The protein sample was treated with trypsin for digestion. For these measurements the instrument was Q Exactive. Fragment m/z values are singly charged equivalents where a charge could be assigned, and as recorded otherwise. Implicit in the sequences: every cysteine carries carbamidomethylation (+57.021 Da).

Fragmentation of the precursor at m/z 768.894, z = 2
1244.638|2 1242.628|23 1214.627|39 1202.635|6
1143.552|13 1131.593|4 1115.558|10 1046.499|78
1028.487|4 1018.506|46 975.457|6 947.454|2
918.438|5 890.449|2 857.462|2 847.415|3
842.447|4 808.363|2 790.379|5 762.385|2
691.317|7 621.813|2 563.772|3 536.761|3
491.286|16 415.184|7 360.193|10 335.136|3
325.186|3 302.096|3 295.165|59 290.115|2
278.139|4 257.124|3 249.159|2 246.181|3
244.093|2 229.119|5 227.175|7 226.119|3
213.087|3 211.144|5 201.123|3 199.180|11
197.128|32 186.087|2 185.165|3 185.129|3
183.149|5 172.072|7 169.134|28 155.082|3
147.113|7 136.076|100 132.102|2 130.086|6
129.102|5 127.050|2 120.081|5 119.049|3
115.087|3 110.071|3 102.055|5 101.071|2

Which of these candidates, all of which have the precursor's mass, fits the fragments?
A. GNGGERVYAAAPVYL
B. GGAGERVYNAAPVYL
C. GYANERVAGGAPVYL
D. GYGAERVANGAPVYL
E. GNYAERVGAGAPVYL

E fits best. b and y ion matches: 9 for A, 10 for B, 12 for C, 9 for D and 16 for E.

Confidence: very strong, 99%
Ion assignments:
m/z 102.055: imm(E)
m/z 132.102: y1
m/z 136.076: imm(Y)
m/z 169.134: int. PV-CO
m/z 172.072: b2
m/z 186.087: int. GAG
m/z 197.128: int. PV
m/z 226.119: int. GAP
m/z 257.124: int. GAGA
m/z 295.165: y2
m/z 325.186: int. GAPV
m/z 335.136: b3
m/z 360.193: int. PVY
m/z 491.286: y4
m/z 563.772: b12-NH3++
m/z 621.813: b13++
m/z 691.317: b6
m/z 762.385: a7
m/z 790.379: b7
m/z 847.415: b8
m/z 890.449: a9
m/z 918.438: b9
m/z 975.457: b10
m/z 1018.506: a11
m/z 1028.487: b11-H2O
m/z 1046.499: b11
m/z 1115.558: a12
m/z 1131.593: y11
m/z 1143.552: b12
m/z 1202.635: y12
m/z 1214.627: a13
m/z 1242.628: b13